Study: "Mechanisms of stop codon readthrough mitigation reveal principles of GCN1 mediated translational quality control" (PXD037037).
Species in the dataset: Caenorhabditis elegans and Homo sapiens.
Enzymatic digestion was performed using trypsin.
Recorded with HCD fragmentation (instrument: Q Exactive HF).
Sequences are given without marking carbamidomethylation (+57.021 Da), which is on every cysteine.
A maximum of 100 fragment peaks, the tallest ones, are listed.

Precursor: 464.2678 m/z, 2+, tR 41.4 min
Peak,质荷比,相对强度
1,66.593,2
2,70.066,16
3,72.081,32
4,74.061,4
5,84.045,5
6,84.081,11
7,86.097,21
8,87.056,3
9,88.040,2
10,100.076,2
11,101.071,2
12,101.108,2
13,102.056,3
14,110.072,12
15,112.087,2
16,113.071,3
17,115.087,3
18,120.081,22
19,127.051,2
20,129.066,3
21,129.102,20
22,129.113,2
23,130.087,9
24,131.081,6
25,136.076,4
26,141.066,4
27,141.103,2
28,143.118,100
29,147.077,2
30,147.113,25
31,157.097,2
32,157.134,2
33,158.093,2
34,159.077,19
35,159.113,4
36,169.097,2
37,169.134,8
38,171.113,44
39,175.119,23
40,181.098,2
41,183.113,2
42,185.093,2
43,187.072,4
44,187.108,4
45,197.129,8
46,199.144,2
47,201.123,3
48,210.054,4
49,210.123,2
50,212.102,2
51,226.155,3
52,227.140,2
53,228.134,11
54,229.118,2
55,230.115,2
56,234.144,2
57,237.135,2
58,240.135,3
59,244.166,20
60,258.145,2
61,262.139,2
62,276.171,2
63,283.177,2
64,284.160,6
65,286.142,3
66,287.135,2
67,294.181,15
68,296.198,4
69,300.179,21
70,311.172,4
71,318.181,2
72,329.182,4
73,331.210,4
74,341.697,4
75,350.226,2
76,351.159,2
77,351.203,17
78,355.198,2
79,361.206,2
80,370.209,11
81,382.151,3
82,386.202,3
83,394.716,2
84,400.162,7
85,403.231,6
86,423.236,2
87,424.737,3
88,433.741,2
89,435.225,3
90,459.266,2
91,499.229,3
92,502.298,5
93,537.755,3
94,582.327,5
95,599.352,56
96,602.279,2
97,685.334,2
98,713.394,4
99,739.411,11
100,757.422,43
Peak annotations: 175.12 y1 +R | 403.23 y3 +VE | 502.30 y4 +V | 599.35 y5 +P | 300.18 y5(2+) | 757.42 y7 +GT | 171.11 b2 +AV | 228.13 b3 +G | 329.18 b4 +T | 158.09 y1-NH3 | 287.14 y2-NH3 | 386.20 y3-NH3 | 582.33 y5-NH3 | 341.70 y6-H2O(2+) | 739.41 y7-H2O | 370.21 y7-H2O(2+) | 210.12 b3-H2O | 311.17 b4-H2O | 143.12 a2 | 129.10 internal VG-CO | 131.08 internal GT-CO | 141.07 internal GT-H2O | 157.10 internal VG | 159.08 internal GT | 169.13 internal PV-CO | 197.13 internal PV | 199.14 internal VV | 201.12 internal VE-CO | 229.12 internal VE | 240.14 internal VGT-H2O | 258.15 internal VGT | 296.20 internal PVV | 355.20 internal VGTP | 70.07 imm. P | 72.08 imm. V | 74.06 imm. T | 84.05 imm. E-H2O | 102.06 imm. E | 112.09 imm. R-NH3 | 129.11 imm. R
Candidates, best first:
#1 AVGTPVVER (prob. 99%)
Molecular formula: C40H70N12O13
Matched intensity: 64%
Cleavages seen: 6 of 8
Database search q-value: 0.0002
Protein's organism: Caenorhabditis elegans
Residues whose order the peaks leave open: A1-V2, V7-E8